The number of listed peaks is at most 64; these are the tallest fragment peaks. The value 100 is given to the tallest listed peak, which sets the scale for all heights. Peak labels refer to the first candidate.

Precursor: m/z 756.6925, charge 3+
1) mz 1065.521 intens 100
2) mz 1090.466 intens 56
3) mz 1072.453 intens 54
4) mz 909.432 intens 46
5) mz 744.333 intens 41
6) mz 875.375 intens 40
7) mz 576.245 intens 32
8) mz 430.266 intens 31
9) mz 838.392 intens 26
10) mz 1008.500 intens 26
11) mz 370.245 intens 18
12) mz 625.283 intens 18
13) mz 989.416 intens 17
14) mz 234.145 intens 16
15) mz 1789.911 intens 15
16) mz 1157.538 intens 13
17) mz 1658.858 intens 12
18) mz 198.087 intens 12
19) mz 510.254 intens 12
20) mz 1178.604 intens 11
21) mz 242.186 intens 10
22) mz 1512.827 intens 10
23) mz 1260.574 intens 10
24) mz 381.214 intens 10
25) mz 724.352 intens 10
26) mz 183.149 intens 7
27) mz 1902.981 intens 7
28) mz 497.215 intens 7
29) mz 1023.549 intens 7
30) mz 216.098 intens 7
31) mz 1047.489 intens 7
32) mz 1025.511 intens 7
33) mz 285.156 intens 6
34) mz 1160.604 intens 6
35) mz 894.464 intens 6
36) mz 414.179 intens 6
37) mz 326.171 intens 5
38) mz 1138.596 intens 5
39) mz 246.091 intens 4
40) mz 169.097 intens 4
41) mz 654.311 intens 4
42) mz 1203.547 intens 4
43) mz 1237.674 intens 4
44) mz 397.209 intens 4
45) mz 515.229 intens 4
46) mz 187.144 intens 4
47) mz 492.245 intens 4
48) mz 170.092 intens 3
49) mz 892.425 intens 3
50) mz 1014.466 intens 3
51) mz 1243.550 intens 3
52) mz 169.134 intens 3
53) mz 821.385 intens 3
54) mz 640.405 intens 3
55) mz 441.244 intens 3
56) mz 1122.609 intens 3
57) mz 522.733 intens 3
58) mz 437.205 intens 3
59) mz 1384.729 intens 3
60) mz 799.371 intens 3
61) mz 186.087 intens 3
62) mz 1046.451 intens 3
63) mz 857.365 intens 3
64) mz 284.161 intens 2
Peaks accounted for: 234.145: y2 +SK, 381.214: y3 +F, 510.254: y4 +E, 625.283: y5 +D, 724.352: y6 +V, 838.392: y7 +N, 909.432: y8 +A, 1008.500: y9 +V, 1065.521: y10 +G, 1178.604: y11 +I, 576.245: b6, 744.333: b8 +PA, 875.375: b9 +M, 989.416: b10 +N, 1090.466: b11 +T, 1203.547: b12 +I, 1260.574: b13 +G, 492.245: y4-H2O, 1160.604: y11-H2O, 169.097: b2-NH3, 857.365: b9-H2O, 1072.453: b11-H2O, 1243.550: b13-NH3, 186.087: int AN, 198.087: int NT-H2O, 216.098: int NT, 246.091: int MN, 285.156: int VAN, 414.179: int PAMN, 515.229: int PAMNT
Best candidate: KGDSGMPAMNTIGVANVDEFSK, 0.99
Modifications: none
Formula: C95H154N26O34S2
Mass error: -0.2 ppm
Explained intensity: 72%
Bond coverage: 14 of 21
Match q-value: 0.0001
Protein: Putative glyoxalase/bleomycin resistance domain protein (NVIE_017150, A0A060HHB4)
Protein positions: 58-79
Neutral mass: 2267.056 Da
Residues whose order the peaks leave open: K1-M6, P7-A8, S21-K22

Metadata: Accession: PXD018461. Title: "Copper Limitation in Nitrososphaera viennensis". This one is from Nitrososphaera viennensis EN76. The study examines how the soil ammonia-oxidizing archaeon Nitrososphaera viennensis responds to copper limitation induced by the chelator TETA. Transcriptomics compared copper-limited and copper-replete cultures. Proteomics covered only two copper-limited cultures harvested on day 13, with no control proteomes. Experimental condition: strain: EN76; material: cells; treatment: copper limitation (TETA chelator); time: 13 days; extract: TRIzol protein extract. Proteins were subjected to digestion with trypsin. Run on Q Exactive Plus. Charge deconvolution was applied to those fragments whose charge was readable.